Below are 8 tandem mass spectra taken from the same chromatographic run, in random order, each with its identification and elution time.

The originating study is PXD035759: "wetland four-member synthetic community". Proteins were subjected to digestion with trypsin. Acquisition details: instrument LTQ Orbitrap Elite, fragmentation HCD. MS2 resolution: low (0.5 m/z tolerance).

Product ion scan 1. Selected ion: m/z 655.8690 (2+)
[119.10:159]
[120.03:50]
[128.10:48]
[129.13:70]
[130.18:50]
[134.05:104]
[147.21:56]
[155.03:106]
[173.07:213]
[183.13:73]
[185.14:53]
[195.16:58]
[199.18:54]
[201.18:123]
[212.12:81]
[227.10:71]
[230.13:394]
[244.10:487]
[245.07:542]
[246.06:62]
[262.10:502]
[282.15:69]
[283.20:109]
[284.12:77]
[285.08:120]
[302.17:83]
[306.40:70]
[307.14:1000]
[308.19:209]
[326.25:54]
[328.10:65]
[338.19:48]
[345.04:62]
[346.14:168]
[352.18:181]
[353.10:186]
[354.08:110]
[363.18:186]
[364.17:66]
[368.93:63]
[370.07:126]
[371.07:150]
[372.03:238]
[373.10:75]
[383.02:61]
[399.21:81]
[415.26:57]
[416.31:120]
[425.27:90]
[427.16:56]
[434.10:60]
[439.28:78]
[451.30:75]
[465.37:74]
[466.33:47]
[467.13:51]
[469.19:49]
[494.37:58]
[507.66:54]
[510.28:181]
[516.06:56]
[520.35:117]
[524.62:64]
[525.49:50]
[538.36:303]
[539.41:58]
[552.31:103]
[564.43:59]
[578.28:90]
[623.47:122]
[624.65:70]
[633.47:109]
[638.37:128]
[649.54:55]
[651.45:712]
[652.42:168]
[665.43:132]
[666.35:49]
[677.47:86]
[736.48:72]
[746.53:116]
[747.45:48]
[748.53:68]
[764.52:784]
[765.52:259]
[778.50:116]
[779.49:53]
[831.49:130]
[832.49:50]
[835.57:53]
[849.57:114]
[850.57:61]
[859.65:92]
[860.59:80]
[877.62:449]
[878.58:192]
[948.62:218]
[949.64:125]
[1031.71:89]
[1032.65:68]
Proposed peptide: VTVTHILIATQD
Confidence: near certain
Annotation: 134.05 = y1, 262.10 = y2, 363.18 = y3, 201.18 = b2, 538.36 = b5, 651.45 = b6, 764.52 = b7, 877.62 = b8, 948.62 = b9, 244.10 = y2-H2O, 346.14 = y3-NH3, 183.13 = b2-H2O, 282.15 = b3-H2O, 520.35 = b5-H2O, 633.47 = b6-H2O, 746.53 = b7-H2O, 859.65 = b8-H2O, 1031.71 = b10-H2O, 510.28 = a5, 623.47 = a6, 736.48 = a7, 849.57 = a8, 364.17 = y3 isotope, 539.41 = b5 isotope, 652.42 = b6 isotope, 747.45 = b7-H2O isotope, 765.52 = b7 isotope, 878.58 = b8 isotope, 949.64 = b9 isotope, 1032.65 = b10-H2O isotope
tR = 34.6 min

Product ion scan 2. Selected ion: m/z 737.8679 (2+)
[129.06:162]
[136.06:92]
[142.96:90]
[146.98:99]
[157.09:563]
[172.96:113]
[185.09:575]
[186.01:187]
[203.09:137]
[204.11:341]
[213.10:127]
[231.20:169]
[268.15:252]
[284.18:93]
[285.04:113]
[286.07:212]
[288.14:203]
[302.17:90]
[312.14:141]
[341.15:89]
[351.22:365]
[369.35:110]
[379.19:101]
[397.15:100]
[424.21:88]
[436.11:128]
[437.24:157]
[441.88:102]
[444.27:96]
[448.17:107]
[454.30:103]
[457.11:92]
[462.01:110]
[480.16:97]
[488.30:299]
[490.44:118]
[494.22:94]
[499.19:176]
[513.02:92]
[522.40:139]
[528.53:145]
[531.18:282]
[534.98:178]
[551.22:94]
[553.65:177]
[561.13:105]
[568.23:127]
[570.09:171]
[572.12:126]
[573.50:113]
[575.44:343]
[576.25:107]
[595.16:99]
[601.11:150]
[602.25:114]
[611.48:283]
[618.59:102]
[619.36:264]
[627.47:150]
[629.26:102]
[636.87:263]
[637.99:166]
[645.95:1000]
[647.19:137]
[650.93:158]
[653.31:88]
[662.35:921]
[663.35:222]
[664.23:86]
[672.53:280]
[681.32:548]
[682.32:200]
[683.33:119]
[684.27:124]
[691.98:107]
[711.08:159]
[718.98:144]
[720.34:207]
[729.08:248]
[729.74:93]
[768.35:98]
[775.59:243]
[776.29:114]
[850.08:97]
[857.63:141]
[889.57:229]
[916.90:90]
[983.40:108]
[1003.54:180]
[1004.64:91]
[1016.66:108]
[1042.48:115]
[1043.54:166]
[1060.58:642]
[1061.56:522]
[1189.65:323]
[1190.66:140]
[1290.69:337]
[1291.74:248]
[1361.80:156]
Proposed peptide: IATEGNNISSHFGK
Confidence: near certain
Annotation: 146.98 = y1, 204.11 = y2, 351.22 = y3, 488.30 = y4, 575.44 = y5, 662.35 = y6, 775.59 = y7, 889.57 = y8, 1003.54 = y9, 1060.58 = y10, 1189.65 = y11, 1290.69 = y12, 645.95 = y12++, 1361.80 = y13, 681.32 = y13++, 185.09 = b2, 286.07 = b3, 129.06 = y1-H2O, 1043.54 = y10-NH3, 268.15 = b3-H2O, 397.15 = b4-H2O, 454.30 = b5-H2O, 568.23 = b6-H2O, 157.09 = a2, 444.27 = a5, 729.08 = precursor-H2O++, 576.25 = y5 isotope, 663.35 = y6 isotope, 1004.64 = y9 isotope, 1061.56 = y10 isotope, 1190.66 = y11 isotope, 1291.74 = y12 isotope
tR = 29.3 min

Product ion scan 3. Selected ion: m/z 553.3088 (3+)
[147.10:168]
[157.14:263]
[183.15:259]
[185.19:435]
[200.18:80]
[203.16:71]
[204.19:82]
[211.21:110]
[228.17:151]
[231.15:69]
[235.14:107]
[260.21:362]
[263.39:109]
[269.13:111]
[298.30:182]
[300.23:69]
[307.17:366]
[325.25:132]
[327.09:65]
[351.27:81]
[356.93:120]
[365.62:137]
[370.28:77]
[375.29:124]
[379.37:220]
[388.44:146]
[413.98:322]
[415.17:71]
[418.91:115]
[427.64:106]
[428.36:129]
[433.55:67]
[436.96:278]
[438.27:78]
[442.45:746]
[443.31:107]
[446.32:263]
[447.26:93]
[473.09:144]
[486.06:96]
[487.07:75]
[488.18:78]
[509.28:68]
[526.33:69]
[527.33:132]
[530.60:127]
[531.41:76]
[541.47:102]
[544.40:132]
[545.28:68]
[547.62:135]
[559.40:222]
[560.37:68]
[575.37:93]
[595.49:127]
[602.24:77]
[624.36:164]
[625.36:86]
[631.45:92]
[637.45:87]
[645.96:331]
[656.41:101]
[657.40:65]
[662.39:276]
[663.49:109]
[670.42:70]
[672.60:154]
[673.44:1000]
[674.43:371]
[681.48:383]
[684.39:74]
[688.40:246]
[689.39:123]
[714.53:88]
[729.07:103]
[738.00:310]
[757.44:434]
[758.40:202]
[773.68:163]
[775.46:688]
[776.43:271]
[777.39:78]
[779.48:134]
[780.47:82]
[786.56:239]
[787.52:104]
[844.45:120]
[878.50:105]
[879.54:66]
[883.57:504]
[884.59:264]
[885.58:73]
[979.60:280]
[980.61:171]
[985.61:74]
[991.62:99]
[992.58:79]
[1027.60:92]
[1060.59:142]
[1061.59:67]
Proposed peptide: KVTNTSGSPINLADLK
Confidence: near certain
Annotation: 147.10 = y1, 260.21 = y2, 375.29 = y3, 446.32 = y4, 559.40 = y5, 673.44 = y6, 786.56 = y7, 883.57 = y8, 442.45 = y8++, 486.06 = y9++, 1027.60 = y10, 228.17 = b2, 544.40 = b5, 631.45 = b6, 688.40 = b7, 775.46 = b8, 388.44 = b8++, 436.96 = b9++, 985.61 = b10, 211.21 = b2-NH3, 526.33 = b5-H2O, 527.33 = b5-NH3, 670.42 = b7-H2O, 379.37 = b8-H2O++, 200.18 = a2, 541.47 = b11-H2O++ or y5-H2O, 656.41 = y6-NH3 or y13-H2O++, 547.62 = precursor-H2O+++, 447.26 = y4 isotope, 560.37 = y5 isotope, 674.43 = y6 isotope, 689.39 = b7 isotope, 776.43 = b8 isotope, 787.52 = y7 isotope, 884.59 = y8 isotope
tR = 32.1 min

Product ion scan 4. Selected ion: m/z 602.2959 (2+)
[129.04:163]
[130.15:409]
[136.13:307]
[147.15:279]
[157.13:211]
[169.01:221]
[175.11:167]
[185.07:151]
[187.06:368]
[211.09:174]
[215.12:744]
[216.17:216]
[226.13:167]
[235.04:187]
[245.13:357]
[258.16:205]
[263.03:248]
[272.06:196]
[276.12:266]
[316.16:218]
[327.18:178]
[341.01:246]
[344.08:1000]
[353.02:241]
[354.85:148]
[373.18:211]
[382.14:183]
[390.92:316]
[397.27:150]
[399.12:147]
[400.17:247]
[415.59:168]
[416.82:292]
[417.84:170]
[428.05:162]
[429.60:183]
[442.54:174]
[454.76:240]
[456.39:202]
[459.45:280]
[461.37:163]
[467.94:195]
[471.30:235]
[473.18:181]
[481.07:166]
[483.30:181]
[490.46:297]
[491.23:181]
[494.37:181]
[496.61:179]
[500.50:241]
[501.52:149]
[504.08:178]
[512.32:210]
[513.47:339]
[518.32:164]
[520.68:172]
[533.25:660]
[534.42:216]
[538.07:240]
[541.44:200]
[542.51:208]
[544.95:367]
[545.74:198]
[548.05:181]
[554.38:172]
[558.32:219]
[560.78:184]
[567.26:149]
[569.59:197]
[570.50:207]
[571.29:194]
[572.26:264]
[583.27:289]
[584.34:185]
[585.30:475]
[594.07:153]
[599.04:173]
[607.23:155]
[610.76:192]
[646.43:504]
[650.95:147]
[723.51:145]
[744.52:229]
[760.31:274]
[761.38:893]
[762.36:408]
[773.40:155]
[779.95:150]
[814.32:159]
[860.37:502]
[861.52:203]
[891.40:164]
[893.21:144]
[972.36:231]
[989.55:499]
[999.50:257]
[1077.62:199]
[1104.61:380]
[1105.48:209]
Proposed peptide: VDEVDLGNNTK
Confidence: near certain
Annotation: 147.15 = y1, 533.25 = y5, 646.43 = y6, 761.38 = y7, 860.37 = y8, 989.55 = y9, 1104.61 = y10, 215.12 = b2, 344.08 = b3, 558.32 = b5, 187.06 = a2, 316.16 = a3, 534.42 = y5 isotope, 762.36 = y7 isotope, 861.52 = y8 isotope, 1105.48 = y10 isotope
tR = 16.5 min

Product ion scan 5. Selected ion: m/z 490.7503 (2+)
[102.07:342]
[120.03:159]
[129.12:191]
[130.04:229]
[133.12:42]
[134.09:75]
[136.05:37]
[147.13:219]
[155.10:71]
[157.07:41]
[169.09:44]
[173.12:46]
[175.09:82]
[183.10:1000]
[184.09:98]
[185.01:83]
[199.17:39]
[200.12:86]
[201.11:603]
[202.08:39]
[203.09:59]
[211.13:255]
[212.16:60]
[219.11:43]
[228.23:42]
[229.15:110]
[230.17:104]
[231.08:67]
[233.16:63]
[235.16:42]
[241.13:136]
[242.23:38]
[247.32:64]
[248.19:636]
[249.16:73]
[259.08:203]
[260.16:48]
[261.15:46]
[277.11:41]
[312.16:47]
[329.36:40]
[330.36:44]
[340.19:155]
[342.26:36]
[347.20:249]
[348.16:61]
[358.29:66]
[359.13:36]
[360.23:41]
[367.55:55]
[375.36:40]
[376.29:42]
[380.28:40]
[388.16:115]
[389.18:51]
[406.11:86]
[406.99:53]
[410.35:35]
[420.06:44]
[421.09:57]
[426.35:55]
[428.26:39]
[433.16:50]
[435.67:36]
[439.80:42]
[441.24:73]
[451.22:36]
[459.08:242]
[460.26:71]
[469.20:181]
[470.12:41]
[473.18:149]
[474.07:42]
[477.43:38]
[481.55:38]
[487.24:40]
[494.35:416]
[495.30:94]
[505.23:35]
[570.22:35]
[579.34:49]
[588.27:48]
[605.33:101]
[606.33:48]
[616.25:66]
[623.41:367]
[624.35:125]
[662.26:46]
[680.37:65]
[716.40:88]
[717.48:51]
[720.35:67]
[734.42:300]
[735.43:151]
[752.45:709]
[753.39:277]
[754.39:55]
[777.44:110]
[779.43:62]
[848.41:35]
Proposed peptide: EVEEFVTK
Confidence: near certain
Annotation: 147.13 = y1, 248.19 = y2, 347.20 = y3, 494.35 = y4, 623.41 = y5, 752.45 = y6, 229.15 = b2, 358.29 = b3, 487.24 = b4, 129.12 = y1-H2O, 130.04 = y1-NH3, 605.33 = y5-H2O, 734.42 = y6-H2O, 211.13 = b2-H2O, 340.19 = b3-H2O, 469.20 = b4-H2O, 616.25 = b5-H2O, 102.07 = a1, 201.11 = a2, 120.03 = immonium F, 470.12 = b4-H2O isotope, 495.30 = y4 isotope, 624.35 = y5 isotope, 753.39 = y6 isotope
tR = 18.2 min

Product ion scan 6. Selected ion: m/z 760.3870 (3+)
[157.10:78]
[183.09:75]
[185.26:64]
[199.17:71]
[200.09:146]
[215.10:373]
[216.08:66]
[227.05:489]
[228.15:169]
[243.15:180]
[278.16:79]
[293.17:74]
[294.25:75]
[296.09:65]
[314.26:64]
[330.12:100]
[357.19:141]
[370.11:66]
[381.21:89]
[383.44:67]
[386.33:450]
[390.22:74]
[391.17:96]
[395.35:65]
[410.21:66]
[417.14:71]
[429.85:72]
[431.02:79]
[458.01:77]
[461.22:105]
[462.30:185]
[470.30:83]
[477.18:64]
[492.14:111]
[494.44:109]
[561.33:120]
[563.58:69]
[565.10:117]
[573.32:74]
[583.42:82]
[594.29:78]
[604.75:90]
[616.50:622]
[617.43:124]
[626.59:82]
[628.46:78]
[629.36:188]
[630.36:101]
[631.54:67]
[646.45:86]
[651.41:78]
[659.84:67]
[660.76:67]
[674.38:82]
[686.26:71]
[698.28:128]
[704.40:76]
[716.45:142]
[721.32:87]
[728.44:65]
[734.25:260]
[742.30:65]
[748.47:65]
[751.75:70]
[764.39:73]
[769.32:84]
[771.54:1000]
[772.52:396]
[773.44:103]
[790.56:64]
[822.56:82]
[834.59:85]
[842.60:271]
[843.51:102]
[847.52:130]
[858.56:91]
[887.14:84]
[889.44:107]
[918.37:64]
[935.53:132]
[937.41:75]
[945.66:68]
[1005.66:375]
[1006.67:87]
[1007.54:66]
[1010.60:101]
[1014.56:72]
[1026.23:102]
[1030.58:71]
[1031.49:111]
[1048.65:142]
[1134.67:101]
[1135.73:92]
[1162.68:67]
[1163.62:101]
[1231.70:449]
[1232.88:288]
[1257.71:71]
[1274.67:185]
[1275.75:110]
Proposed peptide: LESTSTDINSPEYAPIVALMK
Confidence: near certain
Annotation: 278.16 = y2, 391.17 = y3, 462.30 = y4, 561.33 = y5, 674.38 = y6, 771.54 = y7, 386.33 = y7++, 842.60 = y8, 1005.66 = y9, 1134.67 = y10, 1231.70 = y11, 616.50 = y11++, 659.84 = y12++, 243.15 = b2, 330.12 = b3, 734.25 = b7, 847.52 = b8, 1048.65 = b10, 573.32 = b11++, 1274.67 = b12, 1030.58 = b10-H2O, 215.10 = a2, 772.52 = y7 isotope, 843.51 = y8 isotope, 1006.67 = y9 isotope, 1135.73 = y10 isotope, 1232.88 = y11 isotope, 1275.75 = b12 isotope
tR = 50.9 min

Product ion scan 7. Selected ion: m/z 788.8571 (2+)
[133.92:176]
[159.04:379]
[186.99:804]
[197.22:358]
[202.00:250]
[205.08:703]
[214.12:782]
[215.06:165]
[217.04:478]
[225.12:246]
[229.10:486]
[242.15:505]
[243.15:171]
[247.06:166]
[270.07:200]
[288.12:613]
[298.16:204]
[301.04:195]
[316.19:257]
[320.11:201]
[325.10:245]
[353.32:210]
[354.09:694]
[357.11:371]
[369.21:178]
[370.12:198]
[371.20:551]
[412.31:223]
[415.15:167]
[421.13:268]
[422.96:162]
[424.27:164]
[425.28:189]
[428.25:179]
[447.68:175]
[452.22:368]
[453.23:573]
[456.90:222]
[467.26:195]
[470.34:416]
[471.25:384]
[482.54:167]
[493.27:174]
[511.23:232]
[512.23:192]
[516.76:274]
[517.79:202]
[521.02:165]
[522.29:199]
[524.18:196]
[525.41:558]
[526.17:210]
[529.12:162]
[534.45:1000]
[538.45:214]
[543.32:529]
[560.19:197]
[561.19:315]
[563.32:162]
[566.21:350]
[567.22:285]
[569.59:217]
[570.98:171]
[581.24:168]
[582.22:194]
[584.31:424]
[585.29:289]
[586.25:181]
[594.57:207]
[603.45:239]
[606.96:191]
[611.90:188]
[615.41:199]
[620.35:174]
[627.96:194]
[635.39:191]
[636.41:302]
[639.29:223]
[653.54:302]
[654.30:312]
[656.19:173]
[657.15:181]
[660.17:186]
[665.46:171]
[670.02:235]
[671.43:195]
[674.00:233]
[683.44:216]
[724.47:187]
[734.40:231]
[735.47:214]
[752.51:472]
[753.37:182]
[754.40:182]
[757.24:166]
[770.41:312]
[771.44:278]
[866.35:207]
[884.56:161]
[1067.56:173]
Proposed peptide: QIEVNSVNNSATDAD
Confidence: near certain
Annotation: 133.92 = y1, 205.08 = y2, 320.11 = y3, 421.13 = y4, 242.15 = b2, 371.20 = b3, 470.34 = b4, 584.31 = b5, 671.43 = b6, 770.41 = b7, 225.12 = b2-NH3, 452.22 = b4-H2O, 453.23 = b4-NH3, 566.21 = b5-H2O, 654.30 = b6-NH3, 1067.56 = b10-H2O, 214.12 = a2
tR = 22.5 min

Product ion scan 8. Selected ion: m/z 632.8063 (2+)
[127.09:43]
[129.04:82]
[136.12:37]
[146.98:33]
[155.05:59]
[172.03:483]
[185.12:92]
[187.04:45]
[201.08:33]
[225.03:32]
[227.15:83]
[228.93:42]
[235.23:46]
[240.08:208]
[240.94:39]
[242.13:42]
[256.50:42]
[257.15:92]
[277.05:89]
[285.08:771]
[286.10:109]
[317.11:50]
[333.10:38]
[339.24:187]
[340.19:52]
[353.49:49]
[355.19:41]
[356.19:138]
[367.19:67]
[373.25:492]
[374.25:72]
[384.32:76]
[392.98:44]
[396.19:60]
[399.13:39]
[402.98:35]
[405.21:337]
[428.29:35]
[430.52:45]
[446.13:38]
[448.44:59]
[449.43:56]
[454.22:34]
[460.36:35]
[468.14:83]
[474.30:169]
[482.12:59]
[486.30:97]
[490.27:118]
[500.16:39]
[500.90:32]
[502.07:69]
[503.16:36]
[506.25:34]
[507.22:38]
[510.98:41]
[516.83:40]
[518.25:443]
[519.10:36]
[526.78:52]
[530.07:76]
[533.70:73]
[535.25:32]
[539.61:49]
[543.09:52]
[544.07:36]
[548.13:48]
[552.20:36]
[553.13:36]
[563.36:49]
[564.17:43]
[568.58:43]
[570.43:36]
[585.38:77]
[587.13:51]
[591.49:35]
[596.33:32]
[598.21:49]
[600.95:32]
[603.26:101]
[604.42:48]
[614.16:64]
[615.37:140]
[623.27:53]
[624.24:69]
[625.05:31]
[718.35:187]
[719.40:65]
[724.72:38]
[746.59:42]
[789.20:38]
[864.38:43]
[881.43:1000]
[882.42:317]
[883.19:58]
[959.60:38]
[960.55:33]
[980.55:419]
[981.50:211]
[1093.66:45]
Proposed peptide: GNLVYDETPEK
Confidence: near certain
Annotation: 373.25 = y3, 474.30 = y4, 603.26 = y5, 718.35 = y6, 881.43 = y7, 980.55 = y8, 1093.66 = y9, 172.03 = b2, 285.08 = b3, 384.32 = b4, 129.04 = y1-H2O, 355.19 = y3-H2O, 585.38 = y5-H2O, 155.05 = b2-NH3, 367.19 = b4-NH3, 257.15 = a3, 356.19 = y3-NH3 or a4, 136.12 = immonium Y, 374.25 = y3 isotope, 719.40 = y6 isotope, 882.42 = y7 isotope, 981.50 = y8 isotope
tR = 20.0 min